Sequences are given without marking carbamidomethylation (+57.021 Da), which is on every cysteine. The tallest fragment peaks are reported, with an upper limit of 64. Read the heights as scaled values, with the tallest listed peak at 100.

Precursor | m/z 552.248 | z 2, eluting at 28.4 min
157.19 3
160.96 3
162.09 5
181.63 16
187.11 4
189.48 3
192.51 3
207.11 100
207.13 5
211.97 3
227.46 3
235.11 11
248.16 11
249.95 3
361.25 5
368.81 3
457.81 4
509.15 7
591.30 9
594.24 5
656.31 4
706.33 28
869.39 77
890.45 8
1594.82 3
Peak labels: {"248.16": "y2", "361.25": "y3", "591.30": "y5", "706.33": "y6", "869.39": "y7", "235.11": "b2", "207.11": "a2", "509.15": "internal YDDD"}
Hits: {"SFYDDDITK": "confident, 99%"}
Chemical formula: C49H70N10O19
Theoretical neutral mass: 1102.4819 Da
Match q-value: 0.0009
Species: Saccharomyces cerevisiae
Stretches of unproven order: S1-F2, T8-K9

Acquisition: Source organism: Saccharomyces cerevisiae. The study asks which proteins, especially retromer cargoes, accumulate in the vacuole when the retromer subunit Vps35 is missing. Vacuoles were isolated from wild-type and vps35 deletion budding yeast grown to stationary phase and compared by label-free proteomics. Vacuole isolation from stationary-phase cells; digestion with the Preomics iST kit; label-free DDA on an Orbitrap Eclipse with FAIMS (-45/-65 V); Proteome Discoverer search against UniProt yeast, 1% FDR. Experimental condition: strain: BY4741; material: isolated vacuoles; genotype: vps35 deletion; time: stationary phase. The peptides come from proteins digested with trypsin. Acquisition: HCD on Orbitrap Eclipse.